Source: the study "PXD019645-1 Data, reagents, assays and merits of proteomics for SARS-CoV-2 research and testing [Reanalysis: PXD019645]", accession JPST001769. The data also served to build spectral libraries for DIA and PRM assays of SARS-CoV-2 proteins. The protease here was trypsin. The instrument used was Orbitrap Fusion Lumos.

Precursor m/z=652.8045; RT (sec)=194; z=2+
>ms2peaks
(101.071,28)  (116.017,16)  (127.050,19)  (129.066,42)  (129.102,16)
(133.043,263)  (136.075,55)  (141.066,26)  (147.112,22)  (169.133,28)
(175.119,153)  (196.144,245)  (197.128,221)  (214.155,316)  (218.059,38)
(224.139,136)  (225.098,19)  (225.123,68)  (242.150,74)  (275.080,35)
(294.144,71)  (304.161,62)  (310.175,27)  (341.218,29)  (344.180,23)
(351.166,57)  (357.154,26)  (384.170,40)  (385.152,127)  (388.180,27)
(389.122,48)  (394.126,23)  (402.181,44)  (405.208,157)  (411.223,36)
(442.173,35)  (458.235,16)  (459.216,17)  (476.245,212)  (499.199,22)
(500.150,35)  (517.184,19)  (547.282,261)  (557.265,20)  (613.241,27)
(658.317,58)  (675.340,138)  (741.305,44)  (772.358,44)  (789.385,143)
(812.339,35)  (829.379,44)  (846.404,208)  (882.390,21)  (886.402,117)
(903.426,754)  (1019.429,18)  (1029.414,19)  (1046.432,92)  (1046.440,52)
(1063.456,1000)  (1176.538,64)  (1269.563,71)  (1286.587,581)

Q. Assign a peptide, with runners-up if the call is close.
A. QLC[+57.0215]GGNQAATER - very high, 99%

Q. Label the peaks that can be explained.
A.
101.071,a_1
133.043,imm. C(cam)
175.119,y_1
214.155,a_2
218.059,int. C[+57.0215]G
224.139,b_2-H2O
225.123,b_2-NH3
242.150,b_2
275.080,int. C[+57.0215]GG
304.161,y_2
384.170,b_3-H2O
385.152,b_3-NH3
388.180,y_3-NH3
389.122,int. C[+57.0215]GGN
402.181,b_3
405.208,y_3
442.173,b_4-NH3
458.235,y_4-H2O
459.216,y_4-NH3
476.245,y_4
499.199,b_5-NH3
547.282,y_5
613.241,b_6-NH3
658.317,y_6-NH3
675.340,y_6
772.358,y_7-NH3
789.385,y_7
812.339,b_8-NH3
829.379,y_8-NH3
846.404,y_8
882.390,b_9-H2O
886.402,y_9-NH3
903.426,y_9
1046.432,y_10-NH3
1063.456,y_10
1176.538,y_11

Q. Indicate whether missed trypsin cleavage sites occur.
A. Missed sites: 0.

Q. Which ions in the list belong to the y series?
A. y1, y2, y3, y4, y5, y6, y7, y8, y9, y10 and y11.